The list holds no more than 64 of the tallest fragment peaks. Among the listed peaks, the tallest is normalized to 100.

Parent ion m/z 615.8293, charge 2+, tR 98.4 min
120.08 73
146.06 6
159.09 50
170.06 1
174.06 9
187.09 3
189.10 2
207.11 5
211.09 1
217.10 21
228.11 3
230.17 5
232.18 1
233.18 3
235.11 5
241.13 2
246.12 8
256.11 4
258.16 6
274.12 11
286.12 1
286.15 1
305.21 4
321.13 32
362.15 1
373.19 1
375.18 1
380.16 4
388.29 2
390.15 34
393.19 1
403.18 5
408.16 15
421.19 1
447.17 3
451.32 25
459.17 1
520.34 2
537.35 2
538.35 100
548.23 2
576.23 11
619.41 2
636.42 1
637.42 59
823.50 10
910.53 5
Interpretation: (+42.01)-MFSWVSK(+304.21) - 99%
Error: +0.1 ppm | Explained intensity: 93% | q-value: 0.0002 | Protein: EH domain-containing protein 1 (Ehd1, Q641Z6) | Organism: Rattus norvegicus | Observed mass: 1229.644 Da
Interpreted peaks:
120.08 73 imm F
146.06 6 a1
159.09 50 imm W
170.06 1 ?
174.06 9 b1
187.09 3 ?
189.10 2 ?
207.11 5 internal FS-CO
211.09 1 ?
217.10 21 internal FS-H2O
228.11 3 ?
230.17 5 ?
232.18 1 ?
233.18 3 ?
235.11 5 internal FS
241.13 2 ?
246.12 8 internal SW-CO
256.11 4 internal SW-H2O
258.16 6 internal WV-CO
274.12 11 internal SW
286.12 1 ?
286.15 1 internal WV
305.21 4 whole tag
321.13 32 b2
362.15 1 ?
373.19 1 internal SWV
375.18 1 ?
380.16 4 a3
388.29 2 ?
390.15 34 b3-H2O
393.19 1 ?
403.18 5 internal FSW-H2O
408.16 15 b3
421.19 1 internal FSW
447.17 3 ?
451.32 25 y1
459.17 1 ?
520.34 2 y2-H2O
537.35 2 ?
538.35 100 y2
548.23 2 ?
576.23 11 b4-H2O
619.41 2 y3-H2O
636.42 1 ?
637.42 59 y3
823.50 10 y4
910.53 5 y5

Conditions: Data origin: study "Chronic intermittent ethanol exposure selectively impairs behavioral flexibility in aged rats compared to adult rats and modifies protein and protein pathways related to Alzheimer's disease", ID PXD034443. Sample from Rattus norvegicus. The sample: material: hippocampus; time: aged (70 weeks old at start); tmt mix: ethanol gavage and water gavage rats; fraction: 16. Digestion of the proteins employed trypsin. The mass spectrometer used for acquisition was Q Exactive HF.